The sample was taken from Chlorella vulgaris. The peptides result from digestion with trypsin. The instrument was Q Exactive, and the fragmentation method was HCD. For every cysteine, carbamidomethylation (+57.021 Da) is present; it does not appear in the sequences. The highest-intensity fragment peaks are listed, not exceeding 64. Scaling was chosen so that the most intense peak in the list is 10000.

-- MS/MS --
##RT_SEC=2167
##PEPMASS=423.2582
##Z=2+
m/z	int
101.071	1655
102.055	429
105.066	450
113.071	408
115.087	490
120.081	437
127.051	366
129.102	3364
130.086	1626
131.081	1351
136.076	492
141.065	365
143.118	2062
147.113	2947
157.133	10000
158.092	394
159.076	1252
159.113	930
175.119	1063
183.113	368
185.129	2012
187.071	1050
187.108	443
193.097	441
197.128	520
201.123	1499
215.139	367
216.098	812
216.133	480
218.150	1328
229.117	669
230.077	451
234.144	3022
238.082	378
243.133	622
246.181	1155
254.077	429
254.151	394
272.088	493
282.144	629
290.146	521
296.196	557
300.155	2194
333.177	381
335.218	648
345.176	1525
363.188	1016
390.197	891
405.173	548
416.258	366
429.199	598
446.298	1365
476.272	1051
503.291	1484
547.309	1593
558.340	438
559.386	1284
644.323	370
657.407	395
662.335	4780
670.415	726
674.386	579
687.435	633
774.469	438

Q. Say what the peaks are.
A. y1-H2O (129.102), y1 (147.113), immonium Q (101.071), y1-NH3 (130.086), y4 (446.298), a2 (131.081), y5 (559.386), b2 (159.076), y2 (246.181), y6-NH3 (670.415), y6-H2O++ (335.218), y6 (687.435), y7 (774.469), y4-NH3++ (215.139), b2-H2O (141.065)

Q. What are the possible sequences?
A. ASQISLVK
ID confidence: almost certain, 99%

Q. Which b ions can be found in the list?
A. b2.

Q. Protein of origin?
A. Cytochrome c oxidase subunit 5C (D9Q98_005619, A0A9D4YW43), residues 19 to 26.

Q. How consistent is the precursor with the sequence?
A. Referenced to the computed m/z of 423.2582, the error is 0.0 ppm.

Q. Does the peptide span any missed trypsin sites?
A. No site was missed.